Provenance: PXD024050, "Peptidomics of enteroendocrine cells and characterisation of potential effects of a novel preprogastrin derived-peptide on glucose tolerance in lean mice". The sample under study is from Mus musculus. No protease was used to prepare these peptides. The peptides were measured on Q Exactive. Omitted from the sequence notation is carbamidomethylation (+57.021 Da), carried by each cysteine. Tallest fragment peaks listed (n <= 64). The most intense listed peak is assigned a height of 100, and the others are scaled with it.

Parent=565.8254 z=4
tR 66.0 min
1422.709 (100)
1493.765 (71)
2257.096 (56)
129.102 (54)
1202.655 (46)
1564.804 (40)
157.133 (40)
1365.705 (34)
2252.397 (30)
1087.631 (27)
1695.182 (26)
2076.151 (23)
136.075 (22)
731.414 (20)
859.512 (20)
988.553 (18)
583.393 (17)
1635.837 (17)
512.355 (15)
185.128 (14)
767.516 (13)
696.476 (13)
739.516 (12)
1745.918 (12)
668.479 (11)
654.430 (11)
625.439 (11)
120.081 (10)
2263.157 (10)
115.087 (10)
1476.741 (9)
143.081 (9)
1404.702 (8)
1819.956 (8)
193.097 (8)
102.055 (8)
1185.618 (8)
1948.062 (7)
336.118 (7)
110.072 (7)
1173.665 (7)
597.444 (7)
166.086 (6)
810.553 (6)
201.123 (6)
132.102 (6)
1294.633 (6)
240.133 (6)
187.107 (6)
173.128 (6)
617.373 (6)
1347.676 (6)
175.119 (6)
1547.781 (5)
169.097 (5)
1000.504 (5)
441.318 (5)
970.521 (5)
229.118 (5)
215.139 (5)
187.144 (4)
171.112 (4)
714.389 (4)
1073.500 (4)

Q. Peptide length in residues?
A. Its length is 21 residues.

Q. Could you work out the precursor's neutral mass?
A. Computed: 2259.272 Da. Method: (m/z − 1.00728) × 4.

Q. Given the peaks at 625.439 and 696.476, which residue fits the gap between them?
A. The observed gap, 71.037, agrees with the residue mass of alanine (A), 71.037.

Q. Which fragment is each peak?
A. y5 617.37, y6 +N 731.41, y7 +K 859.51, y8 +E 988.55, y9 +V 1087.63, y10 +D 1202.66, y11 +Y 1365.71, y13 +AG 1493.77, y14 +A 1564.80, y15 +A 1635.84, y17 +AL 1819.96, y18 +K 1948.06, y19 +K 2076.15, b2 +AL 185.13, b4 +KK 441.32, b5 +A 512.36, b6 +L 625.44, b7 +A 696.48, b8 +A 767.52, b12 1173.67, y1-H2O 129.10, y6-NH3 714.39, y10-NH3 1185.62, y13-NH3 1476.74, y14-NH3 1547.78, a2 157.13, a6 597.44, a7 668.48, a8 739.52, internal AA-CO 115.09, internal AA 143.08, internal VE-CO 201.12, internal VE 229.12, internal GYD 336.12, Imm-E 102.06, Imm-Y 136.08

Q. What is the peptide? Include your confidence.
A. ALKKALAAAGYDVEKNNSRIK
Assignment confidence: 0.99

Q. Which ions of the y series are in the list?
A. y5, y6, y7, y8, y9, y10, y11, y13, y14, y15, y17, y18 and y19.

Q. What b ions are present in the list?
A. b2, b4, b5, b6, b7, b8 and b12.

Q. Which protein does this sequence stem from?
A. Histone H1.2 (H1-2, P15864), residues 61 to 81; it is shared, with other genes numbering 4.